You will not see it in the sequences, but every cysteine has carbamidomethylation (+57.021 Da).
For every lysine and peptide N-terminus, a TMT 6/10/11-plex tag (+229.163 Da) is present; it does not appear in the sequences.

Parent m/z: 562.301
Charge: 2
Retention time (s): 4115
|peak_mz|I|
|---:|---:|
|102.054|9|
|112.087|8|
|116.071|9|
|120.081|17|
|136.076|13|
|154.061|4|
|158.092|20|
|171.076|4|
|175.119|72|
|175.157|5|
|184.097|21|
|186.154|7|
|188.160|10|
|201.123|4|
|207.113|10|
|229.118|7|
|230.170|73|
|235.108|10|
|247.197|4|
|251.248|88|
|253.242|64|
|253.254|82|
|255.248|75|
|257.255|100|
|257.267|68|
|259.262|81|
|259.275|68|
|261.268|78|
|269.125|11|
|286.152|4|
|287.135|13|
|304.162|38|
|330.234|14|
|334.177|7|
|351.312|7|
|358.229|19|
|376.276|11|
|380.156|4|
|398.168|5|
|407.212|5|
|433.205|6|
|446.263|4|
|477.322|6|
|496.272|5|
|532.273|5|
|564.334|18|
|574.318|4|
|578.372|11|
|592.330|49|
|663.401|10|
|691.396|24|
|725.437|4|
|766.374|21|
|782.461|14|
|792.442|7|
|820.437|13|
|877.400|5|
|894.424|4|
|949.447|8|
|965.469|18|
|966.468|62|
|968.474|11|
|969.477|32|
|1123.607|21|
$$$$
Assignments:
mz,ion
175.12,y(1)
304.16,y(2)
433.21,y(3)
532.27,y(4)
766.37,y(6)
358.23,b(1)
592.33,b(3)
691.40,b(4)
820.44,b(5)
158.09,y(1)-NH3
286.15,y(2)-H2O
287.14,y(2)-NH3
574.32,b(3)-H2O
330.23,a(1)
564.33,a(3)
663.40,a(4)
792.44,a(5)
334.18,SFV internal
102.05,immonium E
112.09,immonium R-NH3
120.08,immonium F
230.17,cleaved tag
Match: QSFVEER (good)
Modifications: only the fixed ones; Elemental formula: C46[13C]4H79N12[15N]O16; Theoretical neutral mass: 1122.5872 Da; Share of listed intensity explained: 30%; Cleavages seen: 5 of 6; From protein: CTP synthase (MGAL_10B083996, A0A8B6CP36); Residues: 709-715

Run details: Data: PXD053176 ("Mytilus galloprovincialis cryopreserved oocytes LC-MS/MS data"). Organism(s): Mytilus galloprovincialis. Sample details: material: oocytes; multiplexed conditions: seawater control, DMSO 1.5 M, ethylene glycol 1.5 M, each cryoprotectant with flash freezing or monitored slow freezing; fraction: 2. The sample was digested using trypsin. The spectra were recorded on LTQ Orbitrap Elite.